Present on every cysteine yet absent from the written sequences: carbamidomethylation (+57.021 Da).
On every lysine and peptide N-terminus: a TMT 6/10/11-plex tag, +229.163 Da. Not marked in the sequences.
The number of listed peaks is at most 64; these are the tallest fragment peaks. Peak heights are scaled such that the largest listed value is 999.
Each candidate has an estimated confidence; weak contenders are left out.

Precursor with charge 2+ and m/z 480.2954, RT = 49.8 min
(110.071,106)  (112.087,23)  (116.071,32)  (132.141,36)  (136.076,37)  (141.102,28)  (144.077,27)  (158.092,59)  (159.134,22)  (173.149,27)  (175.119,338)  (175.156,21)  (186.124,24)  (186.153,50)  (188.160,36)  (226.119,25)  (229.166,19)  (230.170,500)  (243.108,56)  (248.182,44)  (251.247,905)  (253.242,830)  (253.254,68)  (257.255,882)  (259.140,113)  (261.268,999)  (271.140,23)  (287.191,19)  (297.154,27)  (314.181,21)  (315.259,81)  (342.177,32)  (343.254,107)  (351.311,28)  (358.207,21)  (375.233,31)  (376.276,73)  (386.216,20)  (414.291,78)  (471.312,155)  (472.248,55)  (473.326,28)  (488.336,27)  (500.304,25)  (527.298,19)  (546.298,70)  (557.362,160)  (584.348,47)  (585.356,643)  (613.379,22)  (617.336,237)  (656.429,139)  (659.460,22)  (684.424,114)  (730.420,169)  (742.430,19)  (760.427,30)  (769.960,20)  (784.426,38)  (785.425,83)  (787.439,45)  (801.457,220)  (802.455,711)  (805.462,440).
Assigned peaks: 175.119 y1 +R, 375.233 y3 +VT, 546.298 y5 +GN, 617.336 y6 +A, 343.254 b1 +L, 414.291 b2 +A, 471.312 b3 +G, 585.356 b4 +N, 684.424 b5 +V, 158.092 y1-NH3, 259.140 y2-NH3, 358.207 y3-NH3, 472.248 y4-NH3, 315.259 a1, 557.362 a4, 656.429 a5, 243.108 int(AGN), 271.140 int(GNV), 342.177 int(AGNV), 112.087 immonium R-NH3, 230.170 tag ion
Match: LAGNVTR
P(correct): 0.98
Modifications: only the fixed ones | Precursor mass error: -0.0 ppm | Matched intensity: 32% | Cleavages seen: 6 of 6 | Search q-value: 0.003 | Organism: Mytilus galloprovincialis | Observed mass: 958.576 Da | Order not fixed by the main ion series: none

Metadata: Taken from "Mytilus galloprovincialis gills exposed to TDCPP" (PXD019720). Sample source (organism): Mytilus galloprovincialis. Sample details: run type: fraction series; material: gills; mixed conditions: control, solvent control (acetone) and TDCPP 10 µg/L at 7 and 28 days; extract: high pH reversed-phase peptide fraction; fraction: fraction 5. The protein sample was treated with trypsin for digestion. The measurements were made on LTQ Orbitrap Elite.